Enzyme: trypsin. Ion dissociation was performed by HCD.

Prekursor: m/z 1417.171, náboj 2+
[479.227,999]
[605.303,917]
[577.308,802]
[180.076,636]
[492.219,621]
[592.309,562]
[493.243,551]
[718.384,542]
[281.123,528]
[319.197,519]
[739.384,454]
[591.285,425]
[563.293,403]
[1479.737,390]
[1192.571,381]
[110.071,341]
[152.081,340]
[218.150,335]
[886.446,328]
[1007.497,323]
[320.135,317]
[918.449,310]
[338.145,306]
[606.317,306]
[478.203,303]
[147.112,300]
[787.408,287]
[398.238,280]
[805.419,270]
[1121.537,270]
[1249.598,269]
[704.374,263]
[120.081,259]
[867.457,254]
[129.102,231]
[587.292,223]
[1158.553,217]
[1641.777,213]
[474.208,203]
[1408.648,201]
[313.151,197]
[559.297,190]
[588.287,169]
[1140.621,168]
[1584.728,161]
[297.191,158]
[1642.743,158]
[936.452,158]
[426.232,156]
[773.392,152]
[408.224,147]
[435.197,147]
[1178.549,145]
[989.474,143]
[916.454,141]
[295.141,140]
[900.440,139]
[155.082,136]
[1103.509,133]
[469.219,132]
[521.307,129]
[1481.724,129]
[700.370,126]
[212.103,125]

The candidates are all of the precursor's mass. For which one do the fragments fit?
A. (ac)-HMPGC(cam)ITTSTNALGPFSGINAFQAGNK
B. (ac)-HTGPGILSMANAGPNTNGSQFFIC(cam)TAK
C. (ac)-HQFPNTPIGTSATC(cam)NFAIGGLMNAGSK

Result: B, (ac)-HTGPGILSMANAGPNTNGSQFFIC(cam)TAK. How many b and y ions match? 2 for A, 23 for B and 3 for C.

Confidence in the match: secure, 99%
Peak annotations: y4 = 479.227 | b6 = 605.303 | a6 = 577.308 | b1 = 180.076 | b5 = 492.219 | y5 = 592.309 | b7 = 718.384 | b2 = 281.123 | y3 = 319.197 | y6 = 739.384 | b12 = 1192.571 | imm. H = 110.071 | a1 = 152.081 | y2 = 218.150 | y7 = 886.446 | b10 = 1007.497 | b3-H2O = 320.135 | b9-H2O = 918.449 | b3 = 338.145 | y1 = 147.112 | b8-H2O = 787.408 | b8 = 805.419 | b11 = 1121.537 | b13 = 1249.598 | imm. F = 120.081 | y1-H2O = 129.102 | b6-H2O = 587.292 | y10 = 1158.553 | y15 = 1641.777 | b5-H2O = 474.208 | parent-NH3++ = 1408.648 | PNT internal = 313.151 | y14 = 1584.728 | b9 = 936.452 | FFI internal = 408.224 | b4 = 435.197 | b10-H2O = 989.474 | FF internal = 295.141 | GP internal = 155.082 | b7-H2O = 700.370 | PN internal = 212.103